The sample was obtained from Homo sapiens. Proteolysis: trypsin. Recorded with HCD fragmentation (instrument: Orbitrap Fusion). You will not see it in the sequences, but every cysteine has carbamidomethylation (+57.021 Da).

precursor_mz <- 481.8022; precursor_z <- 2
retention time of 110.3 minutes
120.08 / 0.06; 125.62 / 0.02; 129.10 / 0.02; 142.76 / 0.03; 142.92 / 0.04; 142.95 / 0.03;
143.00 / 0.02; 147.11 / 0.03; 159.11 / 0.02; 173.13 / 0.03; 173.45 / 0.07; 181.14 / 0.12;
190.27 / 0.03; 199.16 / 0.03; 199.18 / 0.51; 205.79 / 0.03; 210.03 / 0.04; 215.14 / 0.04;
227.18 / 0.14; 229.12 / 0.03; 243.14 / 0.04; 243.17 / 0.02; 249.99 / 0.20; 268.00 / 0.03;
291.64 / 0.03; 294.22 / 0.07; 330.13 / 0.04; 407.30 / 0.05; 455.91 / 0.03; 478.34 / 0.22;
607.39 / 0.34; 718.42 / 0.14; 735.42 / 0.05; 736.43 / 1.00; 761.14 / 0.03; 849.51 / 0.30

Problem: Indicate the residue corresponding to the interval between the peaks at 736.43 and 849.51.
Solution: The gap amounts to 113.08; the matching residue is leucine or isoleucine (L/I) at residue mass 113.08.

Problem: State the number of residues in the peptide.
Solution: 8 residues long.

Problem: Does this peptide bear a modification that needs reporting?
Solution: Yes, it carries a heavy SILAC label on R8.

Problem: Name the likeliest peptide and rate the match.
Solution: LLEEALLR[+6.0201]
Chance of being right: 0.99

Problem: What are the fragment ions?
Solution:
y1+: 181.14
a2+: 199.18
b2+: 227.18
y2+: 294.22
y3+: 407.30
y4+: 478.34
y5+: 607.39
y6-H2O+: 718.42
y6+: 736.43
y7+: 849.51